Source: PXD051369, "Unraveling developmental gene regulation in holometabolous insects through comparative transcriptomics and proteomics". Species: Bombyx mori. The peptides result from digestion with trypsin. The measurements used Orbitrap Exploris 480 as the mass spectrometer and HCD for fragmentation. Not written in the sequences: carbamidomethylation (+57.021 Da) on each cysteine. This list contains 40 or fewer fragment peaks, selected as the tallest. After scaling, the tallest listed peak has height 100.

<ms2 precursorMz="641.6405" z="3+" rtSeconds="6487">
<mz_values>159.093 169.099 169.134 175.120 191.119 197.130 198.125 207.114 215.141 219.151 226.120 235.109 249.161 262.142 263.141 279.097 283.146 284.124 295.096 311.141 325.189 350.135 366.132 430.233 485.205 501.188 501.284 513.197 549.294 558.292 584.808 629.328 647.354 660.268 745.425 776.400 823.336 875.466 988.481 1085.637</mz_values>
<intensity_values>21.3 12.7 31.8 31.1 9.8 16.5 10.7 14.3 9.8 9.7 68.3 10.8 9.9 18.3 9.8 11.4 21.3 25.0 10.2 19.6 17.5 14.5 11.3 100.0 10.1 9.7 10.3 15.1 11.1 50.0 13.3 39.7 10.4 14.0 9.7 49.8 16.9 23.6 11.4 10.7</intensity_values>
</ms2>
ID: FSDYFYPQVFAGAPADK
Reliability: 0.99
PTMs: none; Chemical formula: C93H123N19O26; Calculated monoisotopic mass: 1921.8887 Da; Precursor mass error: +5.7 ppm; Matched intensity: 70%; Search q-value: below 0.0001; Source protein: Glutathione S-transferase delta (GST delta, Q60GK5); Position in protein: 110-126; Species: Bombyx mori; Residues whose order the peaks leave open: F1-S2, P7-Q8, G12-A13, P14-A15, D16-K17
Annotation:
169.099 → internal-AP
198.125 → internal-PQ-28
207.114 → a2
226.120 → internal-PQ
235.109 → b2
262.142 → y2
279.097 → internal-DY
283.146 → internal-YF-28
284.124 → internal-PAD
311.141 → internal-YF
325.189 → internal-PQV
350.135 → b3
366.132 → internal-SDY
430.233 → y4
485.205 → a4
513.197 → b4
558.292 → y6
629.328 → y7
660.268 → b5
776.400 → y8
823.336 → b6
875.466 → y9